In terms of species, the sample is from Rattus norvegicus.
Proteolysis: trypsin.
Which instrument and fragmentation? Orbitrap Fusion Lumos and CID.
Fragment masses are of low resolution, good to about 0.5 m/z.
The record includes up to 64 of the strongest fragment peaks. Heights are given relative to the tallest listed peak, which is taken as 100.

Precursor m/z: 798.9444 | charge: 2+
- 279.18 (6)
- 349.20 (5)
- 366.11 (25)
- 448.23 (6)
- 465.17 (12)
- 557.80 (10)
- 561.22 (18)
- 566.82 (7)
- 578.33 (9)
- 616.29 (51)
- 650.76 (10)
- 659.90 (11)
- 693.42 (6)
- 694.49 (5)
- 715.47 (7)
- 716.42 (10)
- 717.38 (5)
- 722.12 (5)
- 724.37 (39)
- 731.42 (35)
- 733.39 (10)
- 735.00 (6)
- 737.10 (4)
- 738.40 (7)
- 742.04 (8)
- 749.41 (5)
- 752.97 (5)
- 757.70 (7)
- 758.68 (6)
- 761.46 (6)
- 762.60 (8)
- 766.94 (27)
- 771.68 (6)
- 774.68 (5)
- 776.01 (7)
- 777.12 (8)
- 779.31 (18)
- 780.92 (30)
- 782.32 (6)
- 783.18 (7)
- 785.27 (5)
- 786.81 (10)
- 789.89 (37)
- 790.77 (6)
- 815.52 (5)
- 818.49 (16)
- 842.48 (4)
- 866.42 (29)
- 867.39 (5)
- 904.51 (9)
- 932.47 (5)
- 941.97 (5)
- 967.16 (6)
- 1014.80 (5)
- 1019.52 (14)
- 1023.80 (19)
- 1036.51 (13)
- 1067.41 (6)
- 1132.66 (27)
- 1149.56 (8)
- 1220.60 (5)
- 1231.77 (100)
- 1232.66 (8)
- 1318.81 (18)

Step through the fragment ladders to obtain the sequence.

A precursor at m/z 798.9444 with charge 2+ means a neutral mass of 1595.874 Da.

Take water plus a proton (19.018) as the start and read the y series from the C-terminus:
y2 279.18: +260.16 = maybe E + M, or F + L/I, or L/I + M(+15.99), or P + Y; order not shown
y3 366.11: +86.93 = S
y4 465.17: +99.06 = V
y5 578.33: +113.16 = L/I
y? 779.31: +200.98 = maybe N + S; order not shown
y? 866.42: +87.11 = S
y? 1036.51: +170.09 = maybe A + V, or G + L/I; order not shown
y? 1149.56: +113.05 = L/I
y? 1220.60: +71.04 = A
Step from the final y ion to the whole peptide (MH+): 376.28 = F with the terminal +229.16

b ions in order from the N-terminus, measured from a proton (1.007):
b2 448.23: +447.22 = maybe A + F, or A + M(+15.99), or M + S, after taking off the terminal +229.16; order not shown
b? 731.42: +283.19 = maybe P + W; order not shown
b? 818.49: +87.07 = S
b? 932.47: +113.98 = perhaps N, or G + G
b? 1019.52: +87.05 = S
b? 1132.66: +113.14 = L/I
b? 1231.77: +99.11 = V
b? 1318.81: +87.04 = S
MH+ minus water minus the last b ion: 260.06 = maybe E + M, or F + L/I, or L/I + M(+15.99), or P + Y; order not shown

Reading, N- to C-terminus: [TMT6plex]-FAL[gap 170.09]S[gap 113.98]SLVS[gap 260.16] (unresolved stretches are given as masses). Leu and Ile weigh the same, so both are written L.

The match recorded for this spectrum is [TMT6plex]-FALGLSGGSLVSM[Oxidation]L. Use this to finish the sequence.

170.09 = GL (calculated 170.106)
113.98 = GG (calculated 114.043)
260.16 = M[Oxidation]L (calculated 260.119)
Whole peptide: calculated 1595.880 Da, measured 1595.874.

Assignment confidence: 99%
Ions assigned: 279.18 = y2 | 366.11 = y3 | 465.17 = y4 | 578.33 = y5 | 779.31 = y8 | 866.42 = y9 | 1036.51 = y11 | 1149.56 = y12 | 1220.60 = y13 | 448.23 = b2 | 731.42 = b5 | 818.49 = b6 | 932.47 = b8 | 1019.52 = b9 | 1132.66 = b10 | 1231.77 = b11 | 1318.81 = b12 | 761.46 = y8-H2O | 349.20 = a1 | 904.51 = a8 | 561.22 = b3 or y5-NH3 | 789.89 = parent-H2O++ | 867.39 = y9 M+1 | 1232.66 = b11 M+1